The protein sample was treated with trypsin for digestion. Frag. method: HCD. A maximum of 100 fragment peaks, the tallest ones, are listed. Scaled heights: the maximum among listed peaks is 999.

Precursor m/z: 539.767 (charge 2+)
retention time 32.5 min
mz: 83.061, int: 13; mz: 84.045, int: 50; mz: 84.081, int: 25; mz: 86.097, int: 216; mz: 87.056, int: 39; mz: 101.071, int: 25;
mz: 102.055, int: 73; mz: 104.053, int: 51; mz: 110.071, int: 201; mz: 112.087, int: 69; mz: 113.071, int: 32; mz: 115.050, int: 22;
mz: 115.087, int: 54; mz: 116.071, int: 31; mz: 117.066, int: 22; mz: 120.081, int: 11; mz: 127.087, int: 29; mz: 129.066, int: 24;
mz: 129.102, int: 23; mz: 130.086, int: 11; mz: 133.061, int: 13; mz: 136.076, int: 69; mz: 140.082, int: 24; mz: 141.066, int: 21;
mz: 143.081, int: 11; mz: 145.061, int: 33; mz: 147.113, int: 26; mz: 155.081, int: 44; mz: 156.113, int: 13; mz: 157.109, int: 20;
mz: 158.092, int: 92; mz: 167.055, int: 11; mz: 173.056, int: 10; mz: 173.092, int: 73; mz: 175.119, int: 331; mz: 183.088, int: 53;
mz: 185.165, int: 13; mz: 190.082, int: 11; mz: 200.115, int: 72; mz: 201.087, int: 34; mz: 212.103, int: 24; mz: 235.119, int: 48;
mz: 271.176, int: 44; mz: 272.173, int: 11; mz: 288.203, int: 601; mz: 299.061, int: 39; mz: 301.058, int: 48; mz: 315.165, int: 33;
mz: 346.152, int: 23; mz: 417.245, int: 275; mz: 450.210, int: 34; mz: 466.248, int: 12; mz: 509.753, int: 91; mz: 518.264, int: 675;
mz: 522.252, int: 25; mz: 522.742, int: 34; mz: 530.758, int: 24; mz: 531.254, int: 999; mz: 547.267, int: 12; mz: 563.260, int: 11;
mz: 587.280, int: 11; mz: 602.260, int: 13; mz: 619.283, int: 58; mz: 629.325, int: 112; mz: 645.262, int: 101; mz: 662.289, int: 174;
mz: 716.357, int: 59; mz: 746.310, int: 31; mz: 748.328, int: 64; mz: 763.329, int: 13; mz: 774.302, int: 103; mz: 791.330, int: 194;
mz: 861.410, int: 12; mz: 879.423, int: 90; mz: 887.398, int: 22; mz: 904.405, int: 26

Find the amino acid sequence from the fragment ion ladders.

The precursor ion (m/z 539.767, charge 2+) has a neutral mass of 1077.519 Da.

y series, C-terminal end first, starting from the mass of water plus a proton (19.018):
y1 175.119: +156.101 = R
y2 288.203: +113.084 = L/I
y3 417.245: +129.042 = E
y5 629.325: +212.080 = perhaps D + P (order unknown)
y6 716.357: +87.032 = S
y7 879.423: +163.066 = Y
MH+ exceeds the last y ion by 199.10, corresponding to perhaps A + Q (order unknown)

Series: b; read from: N-terminus; start: a proton (1.007):
b? 200.115: +199.108 = perhaps A + Q (order unknown)
b? 450.210: +250.095 = perhaps S + Y (order unknown)
b? 547.267: +97.057 = P
b? 662.289: +115.022 = D
b? 791.330: +129.041 = E
Difference between MH+ less water and the last b ion: 269.19 = perhaps L/I + R (order unknown)

Combined: (199.108 Da)YSPDELR. These steps give only the mass of each gap. L is written for L/I.

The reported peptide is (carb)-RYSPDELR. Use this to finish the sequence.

199.108: (carb)-R, 199.107 by calculation
Its calculated mass is 1077.520 Da, and the precursor gives 1077.519.

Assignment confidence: 0.99
Interpreted peaks:
mz,ion
84.045,immonium E-H2O
86.097,immonium L/I
102.055,immonium E
112.087,immonium R-NH3
136.076,immonium Y
157.109,y1-H2O
158.092,y1-NH3
175.119,y1
200.115,b1
271.176,y2-NH3
288.203,y2
315.165,y5++
346.152,b2-NH3
417.245,y3
450.210,b3
530.758,prec-H2O++
531.254,prec-NH3++
547.267,b4
629.325,y5
645.262,b5-NH3
662.289,b5
716.357,y6
774.302,b6-NH3
791.330,b6
861.410,y7-H2O
879.423,y7